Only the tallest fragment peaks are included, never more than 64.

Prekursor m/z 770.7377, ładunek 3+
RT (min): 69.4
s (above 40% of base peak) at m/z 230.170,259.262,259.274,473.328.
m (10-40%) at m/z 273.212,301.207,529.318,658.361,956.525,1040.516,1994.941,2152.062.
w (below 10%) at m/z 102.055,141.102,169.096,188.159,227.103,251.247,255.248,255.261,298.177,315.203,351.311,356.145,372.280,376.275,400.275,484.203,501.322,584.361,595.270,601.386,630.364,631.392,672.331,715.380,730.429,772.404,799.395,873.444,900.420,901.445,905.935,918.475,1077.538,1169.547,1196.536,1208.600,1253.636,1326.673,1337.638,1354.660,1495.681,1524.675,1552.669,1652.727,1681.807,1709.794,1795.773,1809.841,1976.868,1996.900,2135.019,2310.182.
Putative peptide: unknown

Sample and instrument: Taxonomy: Mytilus galloprovincialis. Experimental condition: material: oocytes; multiplexed conditions: seawater control, DMSO 1.5 M, ethylene glycol 1.5 M, each cryoprotectant with flash freezing or monitored slow freezing; fraction: 1. Enzyme used for proteolysis: trypsin. Source instrument: LTQ Orbitrap Elite.